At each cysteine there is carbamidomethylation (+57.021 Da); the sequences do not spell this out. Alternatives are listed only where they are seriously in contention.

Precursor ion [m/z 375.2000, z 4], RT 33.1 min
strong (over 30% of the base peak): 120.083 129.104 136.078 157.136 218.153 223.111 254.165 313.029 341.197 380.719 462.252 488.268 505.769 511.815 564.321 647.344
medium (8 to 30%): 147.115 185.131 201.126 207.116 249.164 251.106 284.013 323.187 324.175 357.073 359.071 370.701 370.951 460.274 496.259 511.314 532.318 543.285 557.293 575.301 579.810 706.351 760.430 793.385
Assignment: RPSFSYLDKADAK [firm]
Calculated monoisotopic mass: 1496.7623 Da; Precursor error: +5.7 ppm; Share of listed intensity explained: 71%; Cleavages seen: 9 of 12; Order not fixed by the main ion series: R1-P2, K9-D11
Peak assignments: 120.083 F immonium | 218.153 y2 | 254.165 b2 | 341.197 b3 | 136.078 Y immonium | 505.769 y9 2+ | 223.111 int. SY-CO | 380.719 y7 2+ | 488.268 b4 | 129.104 y1-H2O | 462.252 y8 2+ | 647.344 y6 | 323.187 b3-H2O | 460.274 a4 | 575.301 b5 | 760.430 y7 | 147.115 y1 | 370.701 precursor-H2O 4+ | 370.951 precursor-H2O 4+ M+1 | 251.106 int. SY | 532.318 y5 | 557.293 b5-H2O | 324.175 y6 2+ | 201.126 y2-NH3

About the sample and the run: Organism of origin: Homo sapiens. Tandem mass spectra were obtained by HCD.